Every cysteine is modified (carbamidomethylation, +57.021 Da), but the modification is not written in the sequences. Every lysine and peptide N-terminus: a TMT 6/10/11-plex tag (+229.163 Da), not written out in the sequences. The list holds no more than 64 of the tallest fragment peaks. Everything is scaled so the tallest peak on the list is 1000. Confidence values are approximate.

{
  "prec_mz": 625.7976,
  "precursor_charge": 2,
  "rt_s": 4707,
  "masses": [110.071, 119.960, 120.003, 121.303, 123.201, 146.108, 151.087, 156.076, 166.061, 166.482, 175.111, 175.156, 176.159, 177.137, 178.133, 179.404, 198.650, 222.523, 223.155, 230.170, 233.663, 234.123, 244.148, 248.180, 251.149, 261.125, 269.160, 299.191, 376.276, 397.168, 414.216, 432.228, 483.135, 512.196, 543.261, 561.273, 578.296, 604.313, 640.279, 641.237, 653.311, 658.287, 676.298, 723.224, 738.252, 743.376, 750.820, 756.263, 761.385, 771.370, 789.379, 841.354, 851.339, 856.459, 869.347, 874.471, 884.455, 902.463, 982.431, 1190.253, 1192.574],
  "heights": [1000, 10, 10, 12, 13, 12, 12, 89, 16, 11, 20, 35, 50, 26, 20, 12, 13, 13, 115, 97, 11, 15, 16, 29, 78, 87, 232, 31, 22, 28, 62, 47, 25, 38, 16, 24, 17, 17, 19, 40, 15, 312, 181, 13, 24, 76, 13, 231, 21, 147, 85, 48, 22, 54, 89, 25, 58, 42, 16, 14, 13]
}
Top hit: S(ph)DEDLLHI, probability 99%
PTMs: phosphorylation on S1 | Elemental formula: C48[13C]4H85N11[15N]O21P | Theoretical neutral mass: 1249.5794 Da | Mass error: +1.0 ppm | Matched intensity: 64% | Bonds covered: 6 of 7 | Protein match: Cation-independent mannose-6-phosphate receptor (IGF2R, P11717) | Protein positions: 2484-2491 | Specificity: one end was not made by the enzyme | Order taken from the database: H7-I8
Labelled peaks: 110.071 (imm(H)), 230.170 (intact tag), 251.149 (y2-H2O), 269.160 (y2), 397.168 (b1), 414.216 (b2-H3PO4), 512.196 (b2), 543.261 (b3-H3PO4), 641.237 (b3), 658.287 (b4-H3PO4), 738.252 (b4-H2O), 756.263 (b4), 771.370 (b5-H3PO4), 841.354 (a5), 851.339 (b5-H2O), 869.347 (b5), 884.455 (b6-H3PO4), 982.431 (b6)

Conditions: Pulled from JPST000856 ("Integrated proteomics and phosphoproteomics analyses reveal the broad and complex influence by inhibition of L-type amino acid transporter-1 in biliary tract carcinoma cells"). The sample comes from Homo sapiens. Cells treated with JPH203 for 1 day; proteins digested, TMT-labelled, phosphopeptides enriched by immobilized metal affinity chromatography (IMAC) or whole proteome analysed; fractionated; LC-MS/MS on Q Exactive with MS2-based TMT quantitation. Experimental condition: strain: KKU-100; material: biliary tract cancer cells; extract: IMAC phosphopeptide enrichment. Digest: trypsin. Acquisition was done on Q Exactive.